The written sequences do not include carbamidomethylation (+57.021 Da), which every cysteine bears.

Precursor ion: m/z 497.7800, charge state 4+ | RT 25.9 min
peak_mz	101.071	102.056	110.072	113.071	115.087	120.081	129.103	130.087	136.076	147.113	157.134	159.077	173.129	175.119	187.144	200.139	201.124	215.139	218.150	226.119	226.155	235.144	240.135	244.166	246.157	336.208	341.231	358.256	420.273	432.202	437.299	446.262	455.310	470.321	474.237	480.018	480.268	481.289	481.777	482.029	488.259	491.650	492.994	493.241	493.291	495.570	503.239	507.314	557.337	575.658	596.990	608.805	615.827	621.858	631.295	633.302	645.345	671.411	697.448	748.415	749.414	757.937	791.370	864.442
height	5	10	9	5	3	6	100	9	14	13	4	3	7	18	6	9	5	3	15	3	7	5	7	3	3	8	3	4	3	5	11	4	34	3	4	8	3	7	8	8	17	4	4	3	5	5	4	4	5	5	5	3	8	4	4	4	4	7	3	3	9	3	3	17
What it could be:
- AKM[Oxidation]QASIEKGGSLPKVEAK [fairly confident]
PTMs: oxidation on M3
Precursor error: +6.9 ppm
Intensity explained: 45%
Cleavages seen: 10 of 18
From protein: Nucleophosmin (NPM1, P06748)
Species: Homo sapiens
Neutral mass: 1987.091 Da
Residues whose order the peaks leave open: M3-S6, G10-L13, P14-K15, V16-E17
Labelled peaks: immonium Q 101.071 | immonium E 102.056 | y1-H2O 129.103 | y1-NH3 130.087 | y1 147.113 | b2 200.139 | y2-NH3 201.124 | y2 218.150 | y6^2 336.208 | y4 446.262 | y18^4 480.018 | y18^4 M+1 480.268 | parent-CH4SO^4 481.777 | parent-CH4SO^4 M+1 482.029 | y10^2 493.291 | y11^2 557.337 | y17^3 596.990 | y12^2 621.858 | b6 633.302 | y6 671.411

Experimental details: Taxon: Homo sapiens. Experimental condition: strain: K562; material: nuclear fraction; extract: total protein; method: nanoLC-MS/MS Q Exactive Plus, data-dependent. Cleavage enzyme: trypsin. Fragmentation mode: HCD.